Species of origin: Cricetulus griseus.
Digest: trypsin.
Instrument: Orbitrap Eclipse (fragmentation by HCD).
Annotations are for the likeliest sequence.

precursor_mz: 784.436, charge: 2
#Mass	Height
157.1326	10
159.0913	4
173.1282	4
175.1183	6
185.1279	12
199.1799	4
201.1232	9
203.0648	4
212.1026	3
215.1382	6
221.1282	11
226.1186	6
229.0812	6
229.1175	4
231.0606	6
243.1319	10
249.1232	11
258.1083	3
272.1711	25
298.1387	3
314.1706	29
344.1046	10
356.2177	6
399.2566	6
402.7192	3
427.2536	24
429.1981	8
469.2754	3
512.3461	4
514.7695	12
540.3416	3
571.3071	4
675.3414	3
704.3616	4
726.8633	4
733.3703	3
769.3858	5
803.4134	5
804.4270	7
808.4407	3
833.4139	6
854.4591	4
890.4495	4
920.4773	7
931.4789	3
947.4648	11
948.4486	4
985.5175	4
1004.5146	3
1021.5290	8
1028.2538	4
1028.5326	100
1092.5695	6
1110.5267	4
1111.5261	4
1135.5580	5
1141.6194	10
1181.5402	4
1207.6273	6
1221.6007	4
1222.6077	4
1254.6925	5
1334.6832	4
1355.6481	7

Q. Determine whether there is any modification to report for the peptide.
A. The answer is no.

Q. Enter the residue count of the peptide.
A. 14 amino acid residues.

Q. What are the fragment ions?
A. 175.1183 is y1, 704.3616 is y6, 803.4134 is y7, 931.4789 is y8, 1028.5326 is y9, 514.7695 is y9(2+), 1141.6194 is y10, 571.3071 is y10(2+), 1254.6925 is y11, 185.1279 is b2, 314.1706 is b3, 427.2536 is b4, 540.3416 is b5, 157.1326 is a2, 399.2566 is a4, 512.3461 is a5, 201.1232 is VE-CO internal, 215.1382 is LE-CO internal, 226.1186 is PQ internal, 229.1175 is VE internal, 243.1319 is LE internal, 356.2177 is LEL internal

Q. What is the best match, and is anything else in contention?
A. ALELLPQVEDVVSR
Conf.: confident, 99%